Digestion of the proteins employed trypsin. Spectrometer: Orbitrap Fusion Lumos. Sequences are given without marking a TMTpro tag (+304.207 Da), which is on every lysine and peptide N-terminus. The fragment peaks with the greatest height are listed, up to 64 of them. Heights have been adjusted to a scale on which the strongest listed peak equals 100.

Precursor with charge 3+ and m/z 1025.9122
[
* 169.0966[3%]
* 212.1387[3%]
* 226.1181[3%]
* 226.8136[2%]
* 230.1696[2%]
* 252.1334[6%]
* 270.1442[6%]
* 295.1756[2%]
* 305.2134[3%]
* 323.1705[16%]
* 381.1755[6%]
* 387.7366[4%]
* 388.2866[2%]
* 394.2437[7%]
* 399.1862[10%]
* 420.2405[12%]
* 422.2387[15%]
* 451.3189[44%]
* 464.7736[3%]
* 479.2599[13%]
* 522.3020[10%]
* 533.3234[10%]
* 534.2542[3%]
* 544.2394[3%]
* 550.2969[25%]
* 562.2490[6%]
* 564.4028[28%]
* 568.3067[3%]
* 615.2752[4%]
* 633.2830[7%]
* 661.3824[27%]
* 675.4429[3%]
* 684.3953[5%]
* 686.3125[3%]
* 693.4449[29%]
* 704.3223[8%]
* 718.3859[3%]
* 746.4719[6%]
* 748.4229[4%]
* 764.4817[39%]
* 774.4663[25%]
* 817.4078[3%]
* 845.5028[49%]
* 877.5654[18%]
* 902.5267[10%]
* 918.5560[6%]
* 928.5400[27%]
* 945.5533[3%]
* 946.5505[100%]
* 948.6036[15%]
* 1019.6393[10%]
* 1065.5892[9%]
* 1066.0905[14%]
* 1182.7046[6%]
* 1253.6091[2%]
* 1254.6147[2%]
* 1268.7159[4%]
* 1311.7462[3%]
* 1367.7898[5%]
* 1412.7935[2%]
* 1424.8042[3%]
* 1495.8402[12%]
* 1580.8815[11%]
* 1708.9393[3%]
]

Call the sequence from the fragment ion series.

Precursor record: m/z 1025.9122 | charge 3+ | neutral mass 3074.715 Da.

From the C-terminus, the y series, with water plus one proton (19.018) as its origin:
y1 451.3189: +432.3011 = K(+304.21)
y2 564.4028: +113.0839 = L/I
y3 693.4449: +129.0421 = E
y4 764.4817: +71.0368 = A
y5 877.5654: +113.0837 = L/I
y6 948.6036: +71.0382 = A
y7 1019.6393: +71.0357 = A
y8 1182.7046: +163.0653 = Y
y9 1311.7462: +129.0416 = E
y10 1412.7935: +101.0473 = T
y12 1580.8815: +168.0880 = a gap that could be A + P
y? 1708.9393: +128.0578 = a gap that could be Q, or A + G
Gap from the last y ion to MH+: 1366.78 = a gap of unknown composition

The b ions, taken from the N-terminus, build up from a proton (1.007):
b1 420.2405: +419.2332 = D with the terminal +304.21
b2 533.3234: +113.0829 = L/I
b3 661.3824: +128.0590 = Q
b4 774.4663: +113.0839 = L/I
b5 845.5028: +71.0365 = A
b6 946.5505: +101.0477 = T
b? 1268.7159: +322.1654 = a gap of unknown composition
b? 1367.7898: +99.0739 = V
b? 1424.8042: +57.0144 = G
b? 1495.8402: +71.0360 = A

Result: DLQLAT(322.1654 Da)VGA(168.0880 Da)TEYAALAELK, incomplete where a mass is shown. I and L are not distinguished.

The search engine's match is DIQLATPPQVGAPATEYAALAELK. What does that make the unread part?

PPQ accounts for the 322.1654 gap (calc. 322.164).
PA accounts for the 168.0880 gap (calc. 168.090).
The peptide's calculated mass is 3074.715 Da.

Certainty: very strong
What each peak is: 451.3189 [y1], 564.4028 [y2], 693.4449 [y3], 764.4817 [y4], 877.5654 [y5], 948.6036 [y6], 1019.6393 [y7], 1182.7046 [y8], 1311.7462 [y9], 1412.7935 [y10], 1580.8815 [y12], 1708.9393 [y14], 1065.5892 [y18^2], 420.2405 [b1], 533.3234 [b2], 661.3824 [b3], 774.4663 [b4], 845.5028 [b5], 946.5505 [b6], 1268.7159 [b9], 1367.7898 [b10], 1424.8042 [b11], 1495.8402 [b12], 746.4719 [y4-H2O], 928.5400 [b6-H2O], 918.5560 [a6], 169.0966 [int. AP], 226.1181 [int. PQ], 252.1334 [int. ATP-H2O], 270.1442 [int. ATP], 323.1705 [int. PPQ], 399.1862 [int. PATE], 422.2387 [int. PPQV], 479.2599 [int. PPQVG], 550.2969 [int. PPQVGA], 562.2490 [int. PATEY], 633.2830 [int. PATEYA], 305.2134 [whole tag], 1066.0905 [y18^2 M+1]